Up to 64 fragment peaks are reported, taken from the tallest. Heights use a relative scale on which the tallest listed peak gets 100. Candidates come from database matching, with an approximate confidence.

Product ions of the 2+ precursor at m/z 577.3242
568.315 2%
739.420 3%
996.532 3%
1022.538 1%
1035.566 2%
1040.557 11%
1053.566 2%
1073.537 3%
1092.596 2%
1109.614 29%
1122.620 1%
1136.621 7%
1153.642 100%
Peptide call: TPAQPQRRSL - about even, 60%
Observed mass: 1152.634 Da
Peak assignments:
- parent, 1153.642
- y6-NH3, 739.420
- parent-H2O^2, 568.315
- y9-NH3, 1035.566
- b9, 1022.538

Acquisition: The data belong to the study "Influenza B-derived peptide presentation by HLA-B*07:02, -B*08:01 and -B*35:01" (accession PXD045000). In terms of species, the sample is from Homo sapiens. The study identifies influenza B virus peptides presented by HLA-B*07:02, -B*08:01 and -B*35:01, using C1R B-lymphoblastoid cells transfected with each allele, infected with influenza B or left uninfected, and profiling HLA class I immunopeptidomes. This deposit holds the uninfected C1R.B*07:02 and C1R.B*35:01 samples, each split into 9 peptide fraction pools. Sample conditions: strain: C1R.B*07:02; material: B-lymphoblastoid cells; genotype: transfected with HLA-B*07:02; treatment: uninfected; extract: HLA class I peptides immunopurified with W6/32 antibody; fraction: pool 7. The workflow contained no protease digestion step. What were the spectra measured on? Q Exactive.